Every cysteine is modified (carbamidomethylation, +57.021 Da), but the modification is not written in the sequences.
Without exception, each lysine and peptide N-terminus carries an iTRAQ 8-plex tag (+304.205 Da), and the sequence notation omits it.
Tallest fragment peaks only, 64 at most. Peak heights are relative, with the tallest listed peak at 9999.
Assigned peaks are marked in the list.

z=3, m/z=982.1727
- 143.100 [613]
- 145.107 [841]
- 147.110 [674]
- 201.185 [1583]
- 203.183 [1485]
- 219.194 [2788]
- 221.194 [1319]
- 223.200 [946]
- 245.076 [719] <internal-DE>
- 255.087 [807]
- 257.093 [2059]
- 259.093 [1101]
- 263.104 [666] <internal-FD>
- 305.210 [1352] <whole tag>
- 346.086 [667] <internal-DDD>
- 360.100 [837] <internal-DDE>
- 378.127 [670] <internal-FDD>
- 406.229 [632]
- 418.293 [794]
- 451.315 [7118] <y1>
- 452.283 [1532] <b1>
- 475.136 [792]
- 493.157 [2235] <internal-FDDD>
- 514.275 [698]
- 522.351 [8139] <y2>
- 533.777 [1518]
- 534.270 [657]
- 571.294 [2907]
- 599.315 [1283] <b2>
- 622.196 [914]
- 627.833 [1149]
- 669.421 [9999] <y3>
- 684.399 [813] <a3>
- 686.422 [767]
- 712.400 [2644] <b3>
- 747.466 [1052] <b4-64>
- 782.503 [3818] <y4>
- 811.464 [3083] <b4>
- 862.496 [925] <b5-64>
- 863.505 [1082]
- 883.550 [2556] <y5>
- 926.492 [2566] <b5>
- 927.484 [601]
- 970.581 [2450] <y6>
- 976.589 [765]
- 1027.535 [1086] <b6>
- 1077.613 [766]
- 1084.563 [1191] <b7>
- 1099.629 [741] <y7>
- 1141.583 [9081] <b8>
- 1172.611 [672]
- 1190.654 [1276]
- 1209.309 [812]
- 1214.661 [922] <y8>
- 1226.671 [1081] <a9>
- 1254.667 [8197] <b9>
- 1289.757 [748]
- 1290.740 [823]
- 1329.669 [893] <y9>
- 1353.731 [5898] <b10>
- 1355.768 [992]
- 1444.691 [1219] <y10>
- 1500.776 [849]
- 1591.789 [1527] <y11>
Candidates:
#1 FM[Oxidation]IVDTGGLVFDDDESTLFAK, very strong
Precursor mass error: -2.5 ppm | Intensity explained: 72% | Cleavages seen: 20 of 20 | Source protein: EngA-type G domain-containing protein (PTTT1_LOCUS235, A0A8J9S127) | Protein positions: 121-141 | Taxon: Phaeodactylum tricornutum | Measured neutral mass: 2943.496 Da

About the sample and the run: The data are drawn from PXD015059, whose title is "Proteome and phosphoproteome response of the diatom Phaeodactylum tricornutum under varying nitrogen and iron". Sample organism: Phaeodactylum tricornutum. The sample: material: cells. enzyme=trypsin. Data acquired on LTQ Orbitrap Velos.